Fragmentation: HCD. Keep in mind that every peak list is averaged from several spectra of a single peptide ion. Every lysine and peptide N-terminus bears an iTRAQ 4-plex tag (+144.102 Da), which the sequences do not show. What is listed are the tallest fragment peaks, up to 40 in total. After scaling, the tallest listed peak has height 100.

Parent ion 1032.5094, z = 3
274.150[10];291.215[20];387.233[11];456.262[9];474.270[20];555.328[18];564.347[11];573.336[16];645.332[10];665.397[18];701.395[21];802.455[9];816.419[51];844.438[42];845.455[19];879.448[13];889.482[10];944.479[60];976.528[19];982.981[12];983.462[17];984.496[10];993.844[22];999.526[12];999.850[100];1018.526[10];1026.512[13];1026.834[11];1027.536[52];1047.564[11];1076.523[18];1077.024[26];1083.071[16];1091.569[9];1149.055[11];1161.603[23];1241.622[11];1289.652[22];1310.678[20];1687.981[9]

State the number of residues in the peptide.
26 residues long.

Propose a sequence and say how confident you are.
ELSVQDQPSLS(ph)PTSLQNASSHTTTAK - very likely; ELSVQDQPS(ph)LSPTSLQNASSHTTTAK - long shot
The peaks do not settle the modification site.

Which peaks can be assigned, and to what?
| m/z | ion |
|---|---|
| 274.150 | b1 |
| 291.215 | y1 |
| 387.233 | b2 |
| 456.262 | b3-18 |
| 474.270 | b3 |
| 555.328 | b4-18 |
| 564.347 | y4 |
| 573.336 | b4 |
| 645.332 | y11(2+) |
| 665.397 | y5 |
| 701.395 | b5 |
| 802.455 | y6 |
| 816.419 | b6 |
| 844.438 | y15(2+) |
| 889.482 | y7 |
| 944.479 | b7 |
| 976.528 | y8 |
| 984.496 | y17(2+) |
| 999.850 | p-98(3+) |
| 1026.512 | p-18(3+) |
| 1026.834 | p-17(3+) |
| 1027.536 | y19-98(2+) |
| 1047.564 | y9 |
| 1076.523 | y19(2+) |
| 1077.024 | y19(2+)+i |
| 1091.569 | y20-98(2+) |
| 1161.603 | y10 |
| 1289.652 | y11 |
| 1310.678 | b11-98 |